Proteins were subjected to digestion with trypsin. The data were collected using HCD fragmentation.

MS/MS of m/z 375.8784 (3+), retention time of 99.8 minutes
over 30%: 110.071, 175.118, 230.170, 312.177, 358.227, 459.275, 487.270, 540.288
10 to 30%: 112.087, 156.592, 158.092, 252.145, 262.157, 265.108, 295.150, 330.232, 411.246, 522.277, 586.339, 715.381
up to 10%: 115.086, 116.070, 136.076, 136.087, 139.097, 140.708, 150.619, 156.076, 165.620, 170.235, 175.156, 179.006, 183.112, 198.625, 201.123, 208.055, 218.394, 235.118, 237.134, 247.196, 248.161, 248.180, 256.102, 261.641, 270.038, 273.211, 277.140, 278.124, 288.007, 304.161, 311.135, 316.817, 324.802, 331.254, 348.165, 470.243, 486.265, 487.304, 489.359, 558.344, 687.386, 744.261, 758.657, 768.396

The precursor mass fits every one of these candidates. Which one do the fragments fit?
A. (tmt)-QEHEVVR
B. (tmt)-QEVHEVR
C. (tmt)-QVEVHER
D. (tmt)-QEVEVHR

Option D, (tmt)-QEVEVHR. b and y ions matched in the spectrum: 4 for A, 6 for B, 6 for C and 10 for D.

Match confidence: 0.99
Fragment annotation: b2+ (487.270); b1+ (358.227); y1+ (175.118); cleaved tag (230.170); Imm-H (110.071); y4+ (540.288); a2+ (459.275); y2+ (312.177); y3+ (411.246); a1+ (330.232); b3+ (586.339); b4+ (715.381); y2-NH3+ (295.150); Imm-R-NH3 (112.087); y2++ (156.592); y4-H2O+ (522.277); y1-NH3+ (158.092); VH internal (237.134); a3+ (558.344); b2-NH3+ (470.243); a4+ (687.386); y6+ (768.396); y4-H2O++ (261.641)